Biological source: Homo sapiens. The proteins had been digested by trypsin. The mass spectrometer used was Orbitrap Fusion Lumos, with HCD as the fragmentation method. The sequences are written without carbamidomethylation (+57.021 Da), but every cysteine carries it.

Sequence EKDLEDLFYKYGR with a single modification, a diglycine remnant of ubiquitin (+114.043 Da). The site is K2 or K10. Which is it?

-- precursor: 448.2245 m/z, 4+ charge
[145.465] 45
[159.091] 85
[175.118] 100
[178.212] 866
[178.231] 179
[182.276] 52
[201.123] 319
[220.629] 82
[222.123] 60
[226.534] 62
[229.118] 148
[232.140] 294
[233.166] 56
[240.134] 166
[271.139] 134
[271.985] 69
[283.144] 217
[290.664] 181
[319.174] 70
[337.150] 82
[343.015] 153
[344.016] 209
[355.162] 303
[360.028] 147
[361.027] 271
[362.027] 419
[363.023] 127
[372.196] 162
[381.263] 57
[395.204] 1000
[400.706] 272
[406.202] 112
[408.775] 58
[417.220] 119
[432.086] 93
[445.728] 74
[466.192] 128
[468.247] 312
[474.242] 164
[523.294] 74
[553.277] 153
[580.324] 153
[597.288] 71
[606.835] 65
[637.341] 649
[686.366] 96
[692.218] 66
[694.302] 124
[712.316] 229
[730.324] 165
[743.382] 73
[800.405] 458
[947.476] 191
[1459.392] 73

The modified residue is K10: EKDLEDLFYK(gg)YGR. The signal assigned to y5++ at 400.706, y4+ at 637.341 and y5+ at 800.405 is compatible with K10 and not with K2.

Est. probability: 0.99
Fragment matches: {"y1+": 175.118, "internal DL-CO": 201.123, "internal DL": 229.118, "y2+": 232.140, "b2-H2O+": 240.134, "y4++": 319.174, "b3-H2O+": 355.162, "y3+": 395.204, "y5++": 400.706, "b4-H2O+": 468.247, "y6++": 474.242, "internal FYK(gg)": 553.277, "b5-H2O+": 597.288, "y4+": 637.341, "b6-H2O+": 712.316, "b6+": 730.324, "y5+": 800.405, "y6+": 947.476}